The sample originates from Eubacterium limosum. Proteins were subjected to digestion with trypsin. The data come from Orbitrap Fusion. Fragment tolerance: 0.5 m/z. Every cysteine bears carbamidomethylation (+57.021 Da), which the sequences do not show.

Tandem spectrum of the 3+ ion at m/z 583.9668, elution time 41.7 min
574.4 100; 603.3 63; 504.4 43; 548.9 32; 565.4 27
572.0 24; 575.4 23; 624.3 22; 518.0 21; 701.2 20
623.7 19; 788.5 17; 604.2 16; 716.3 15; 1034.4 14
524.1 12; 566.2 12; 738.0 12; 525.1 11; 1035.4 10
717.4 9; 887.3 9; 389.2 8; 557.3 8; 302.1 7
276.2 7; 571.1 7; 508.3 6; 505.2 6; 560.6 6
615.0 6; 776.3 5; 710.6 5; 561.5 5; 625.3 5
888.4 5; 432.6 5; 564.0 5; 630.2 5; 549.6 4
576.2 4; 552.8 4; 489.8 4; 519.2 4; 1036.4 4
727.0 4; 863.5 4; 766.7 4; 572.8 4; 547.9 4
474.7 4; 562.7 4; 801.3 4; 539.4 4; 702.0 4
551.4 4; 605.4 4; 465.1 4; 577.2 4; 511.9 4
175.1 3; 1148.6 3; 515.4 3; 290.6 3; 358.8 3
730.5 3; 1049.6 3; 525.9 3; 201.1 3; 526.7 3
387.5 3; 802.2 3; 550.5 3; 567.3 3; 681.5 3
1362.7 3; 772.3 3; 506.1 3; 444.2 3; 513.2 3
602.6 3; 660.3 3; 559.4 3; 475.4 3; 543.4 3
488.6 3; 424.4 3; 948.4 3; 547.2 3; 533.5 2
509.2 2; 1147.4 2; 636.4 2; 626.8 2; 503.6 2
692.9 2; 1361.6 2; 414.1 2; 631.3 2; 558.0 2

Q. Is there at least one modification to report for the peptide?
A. No reportable modification.

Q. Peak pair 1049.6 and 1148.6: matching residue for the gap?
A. gap=99.0; residue=valine (V); residue mass=99.1

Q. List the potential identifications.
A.
1) QFNDPVADFIVDITR	almost certain, 99%

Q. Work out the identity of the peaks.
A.
| m/z | ion |
|---|---|
| 175.1 | y(1) |
| 389.2 | y(3) |
| 489.8 | y(8)^2 |
| 504.4 | y(4) |
| 518.0 | b(9)^2 |
| 565.4 | b(10)-H2O^2 |
| 574.4 | b(10)^2 |
| 603.3 | y(5) |
| 604.2 | y(5) isotope |
| 624.3 | b(11)^2 |
| 701.2 | b(6) |
| 702.0 | b(6) isotope |
| 716.3 | y(6) |
| 717.4 | y(6) isotope |
| 738.0 | y(13)^2 or b(13)^2 |
| 772.3 | b(7) |
| 788.5 | b(14)^2 |
| 863.5 | y(7) |
| 887.3 | b(8) |
| 888.4 | b(8) isotope |
| 1034.4 | b(9) |
| 1035.4 | b(9) isotope |
| 1049.6 | y(9) |
| 1147.4 | b(10) |
| 1148.6 | y(10) |
| 1361.6 | b(12) |

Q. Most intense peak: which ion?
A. You are looking at b(10)^2 at m/z 574.4, which corresponds to the first 10 residues (QFNDPVADFI), charge 2+.